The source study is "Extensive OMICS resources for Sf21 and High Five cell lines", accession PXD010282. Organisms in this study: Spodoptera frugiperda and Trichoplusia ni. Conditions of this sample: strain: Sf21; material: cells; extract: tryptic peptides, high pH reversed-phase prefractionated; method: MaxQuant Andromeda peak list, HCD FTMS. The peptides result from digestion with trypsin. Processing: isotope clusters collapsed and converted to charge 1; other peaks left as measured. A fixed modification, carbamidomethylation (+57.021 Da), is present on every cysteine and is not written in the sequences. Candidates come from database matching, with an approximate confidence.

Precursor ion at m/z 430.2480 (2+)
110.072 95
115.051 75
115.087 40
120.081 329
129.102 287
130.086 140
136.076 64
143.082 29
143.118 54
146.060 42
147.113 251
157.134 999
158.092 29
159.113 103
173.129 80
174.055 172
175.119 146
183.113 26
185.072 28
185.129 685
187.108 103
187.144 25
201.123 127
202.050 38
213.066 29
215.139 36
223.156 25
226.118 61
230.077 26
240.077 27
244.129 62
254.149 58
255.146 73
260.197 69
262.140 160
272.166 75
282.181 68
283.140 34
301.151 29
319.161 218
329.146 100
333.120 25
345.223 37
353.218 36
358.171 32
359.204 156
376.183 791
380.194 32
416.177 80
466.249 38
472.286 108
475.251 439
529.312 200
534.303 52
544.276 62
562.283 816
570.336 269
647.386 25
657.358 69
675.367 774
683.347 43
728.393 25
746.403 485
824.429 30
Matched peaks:
y1 +K: 147.113
y2 +D: 262.140
y3 +G: 319.161
y4 +G: 376.183
y5 +V: 475.251
y6 +S: 562.283
y7 +L: 675.367
y8 +A: 746.403
b2 +LA: 185.129
y1-H2O: 129.102
y1-NH3: 130.086
y2-H2O: 244.129
y3-H2O: 301.151
y4-H2O: 358.171
y6-H2O: 544.276
y7-H2O: 657.358
y8-H2O: 728.393
a2: 157.134
int(GG): 115.051
int(SV-CO): 159.113
int(LS-CO): 173.129
int(LS-H2O): 183.113
int(SV): 187.108
int(LS): 201.123
int(GGD): 230.077
int(VGGD): 329.146
Possible identities:
* LALSVGGDK 99%
PTMs: none
Share of listed intensity explained: 71%
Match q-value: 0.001
Order taken from the database: none